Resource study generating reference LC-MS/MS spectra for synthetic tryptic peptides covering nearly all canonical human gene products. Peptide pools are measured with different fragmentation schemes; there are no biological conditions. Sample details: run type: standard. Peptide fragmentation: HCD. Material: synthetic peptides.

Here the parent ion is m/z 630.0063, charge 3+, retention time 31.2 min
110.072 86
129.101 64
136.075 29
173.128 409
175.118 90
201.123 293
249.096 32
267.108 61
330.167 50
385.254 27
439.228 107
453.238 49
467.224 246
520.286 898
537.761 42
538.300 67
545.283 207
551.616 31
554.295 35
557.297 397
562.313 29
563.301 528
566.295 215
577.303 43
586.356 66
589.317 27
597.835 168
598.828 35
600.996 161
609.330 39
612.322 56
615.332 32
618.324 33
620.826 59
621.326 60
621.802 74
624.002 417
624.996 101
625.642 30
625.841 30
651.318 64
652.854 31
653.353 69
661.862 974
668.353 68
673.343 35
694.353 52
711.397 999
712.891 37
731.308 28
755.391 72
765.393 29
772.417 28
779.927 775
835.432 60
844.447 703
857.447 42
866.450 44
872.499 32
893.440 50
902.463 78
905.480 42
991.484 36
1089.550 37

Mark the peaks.
175.118 y1; 668.353 y5; 562.313 y9²⁺; 597.835 y10²⁺; 661.862 y11²⁺; 711.397 y12²⁺; 779.927 y13²⁺; 520.286 y13³⁺; 844.447 y14²⁺; 600.996 y15³⁺; 201.123 b2; 330.167 b3; 467.224 b4; 566.295 b5; 694.353 b6; 765.393 b7; 893.440 b8; 554.295 b10²⁺; 857.447 b15²⁺; 563.301 y4-H2O; 651.318 y5-NH3; 589.317 y10-NH3²⁺; 652.854 y11-H2O²⁺; 653.353 y11-NH3²⁺; 835.432 y14-H2O²⁺; 545.283 b10-H2O²⁺; 173.128 a2; 439.228 a4; 538.300 a5; 624.002 prec-H2O³⁺; 249.096 internal EH-H2O; 267.108 internal EH; 110.072 Imm-H; 136.075 Imm-Y

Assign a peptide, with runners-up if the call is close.
#1 SLEHVQAQLTLSYSRR 0.99